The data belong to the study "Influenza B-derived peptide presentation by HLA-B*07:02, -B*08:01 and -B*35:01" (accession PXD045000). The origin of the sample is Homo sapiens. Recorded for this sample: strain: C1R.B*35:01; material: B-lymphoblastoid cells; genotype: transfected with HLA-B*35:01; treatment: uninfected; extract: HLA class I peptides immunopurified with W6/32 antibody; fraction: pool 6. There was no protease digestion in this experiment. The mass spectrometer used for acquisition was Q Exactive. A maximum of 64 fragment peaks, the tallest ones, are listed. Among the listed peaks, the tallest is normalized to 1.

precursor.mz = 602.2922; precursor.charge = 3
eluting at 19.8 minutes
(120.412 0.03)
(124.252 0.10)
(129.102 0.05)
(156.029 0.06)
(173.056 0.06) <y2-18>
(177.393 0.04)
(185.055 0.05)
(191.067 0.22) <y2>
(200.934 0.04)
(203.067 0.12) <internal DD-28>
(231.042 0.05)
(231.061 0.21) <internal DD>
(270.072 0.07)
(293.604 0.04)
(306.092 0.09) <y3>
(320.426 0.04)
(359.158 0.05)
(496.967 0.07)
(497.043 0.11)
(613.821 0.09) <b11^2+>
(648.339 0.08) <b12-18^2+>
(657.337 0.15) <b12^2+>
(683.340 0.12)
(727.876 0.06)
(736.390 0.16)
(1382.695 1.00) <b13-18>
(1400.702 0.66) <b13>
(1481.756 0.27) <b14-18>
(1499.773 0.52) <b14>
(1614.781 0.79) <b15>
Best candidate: KPSKFRHNSGSSSVDDG, probable, 90%
PTMs: none; Elemental formula: C74H117N25O28; Calculated monoisotopic mass: 1803.8500 Da; Precursor error: +2.6 ppm; Share of listed intensity explained: 79%; Protein: E3 ubiquitin-protein ligase RNF19A (RNF19A, Q9NV58); Precursor neutral mass: 1803.855 Da